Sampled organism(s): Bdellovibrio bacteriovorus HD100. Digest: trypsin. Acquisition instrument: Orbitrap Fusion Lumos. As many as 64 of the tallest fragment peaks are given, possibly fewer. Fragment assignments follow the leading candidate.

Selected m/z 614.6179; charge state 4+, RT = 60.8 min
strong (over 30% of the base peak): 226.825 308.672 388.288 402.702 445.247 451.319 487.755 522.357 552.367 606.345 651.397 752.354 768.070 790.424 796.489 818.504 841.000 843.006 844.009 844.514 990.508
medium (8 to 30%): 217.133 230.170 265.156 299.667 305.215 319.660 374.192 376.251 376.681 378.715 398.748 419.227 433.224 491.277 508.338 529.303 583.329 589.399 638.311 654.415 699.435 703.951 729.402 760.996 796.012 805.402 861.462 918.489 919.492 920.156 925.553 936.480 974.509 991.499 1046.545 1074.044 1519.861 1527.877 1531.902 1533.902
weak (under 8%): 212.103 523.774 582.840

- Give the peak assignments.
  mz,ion
451.319,y1 +K[+304.2071]
508.338,y2 +G
818.504,y5 +PNV
654.415,y7++ +GK[+304.2071]
703.951,y8++ +V
796.012,y10++ +AI
491.277,b2 +[+304.2071]-EG
638.311,b3 +M[+15.9949]
752.354,b4 +N
936.480,b6 +IA
589.399,y3-H2O
305.215,tag ion

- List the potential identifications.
  [+304.2071]-EGM[+15.9949]NIAIVGK[+304.2071]PNVGK[+304.2071], 0.99

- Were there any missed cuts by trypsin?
  Zero missed sites.

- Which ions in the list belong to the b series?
  b2, b3, b4 and b6.